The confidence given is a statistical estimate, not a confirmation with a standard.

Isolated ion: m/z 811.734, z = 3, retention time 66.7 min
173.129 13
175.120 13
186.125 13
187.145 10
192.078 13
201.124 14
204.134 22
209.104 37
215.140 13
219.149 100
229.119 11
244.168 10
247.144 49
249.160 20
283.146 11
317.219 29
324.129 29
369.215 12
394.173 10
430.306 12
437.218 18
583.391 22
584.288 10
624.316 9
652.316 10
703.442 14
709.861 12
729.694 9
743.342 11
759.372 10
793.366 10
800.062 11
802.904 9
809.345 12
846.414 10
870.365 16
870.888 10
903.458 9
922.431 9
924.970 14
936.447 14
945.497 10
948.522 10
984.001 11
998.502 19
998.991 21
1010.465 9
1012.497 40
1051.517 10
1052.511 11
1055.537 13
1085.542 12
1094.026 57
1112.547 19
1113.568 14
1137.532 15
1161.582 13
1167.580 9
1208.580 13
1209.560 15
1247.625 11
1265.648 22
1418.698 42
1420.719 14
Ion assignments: {"y2 +GK": 204.134, "y3 +L": 317.219, "y4 +I": 430.306, "y7 +TTA": 703.442, "y9 +NM": 948.522, "y12 +STE": 1265.648, "y18^2+": 984.001, "y19^2+ +G": 1012.497, "y20^2+ +Y": 1094.026, "y20^3+": 729.694, "y21^2+ +F": 1167.580, "b2 +VF": 247.144, "b6": 652.316, "b13^2+": 743.342, "y2-H2O": 186.125, "y11-NH3": 1161.582, "y12-H2O": 1247.625, "y12-H2O^2+": 624.316, "a2": 219.149}
Suggested sequence: VFYGGQEHHISTENMTTAILGK
Match probability: 0.99
Modified residues: none; Elemental formula: C107H165N29O34S; Calculated monoisotopic mass: 2432.1794 Da; Intensity explained: 41%

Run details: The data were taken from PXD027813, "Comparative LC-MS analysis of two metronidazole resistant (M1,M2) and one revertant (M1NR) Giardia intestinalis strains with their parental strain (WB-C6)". Sample origin: Giardia lamblia ATCC 50803. Sample details: material: trophozoite cells; medium: TYI-S-33; strain: WB-C6; genotype: parental, metronidazole sensitive. Digestion enzyme: trypsin. Setup: Q Exactive Plus, HCD.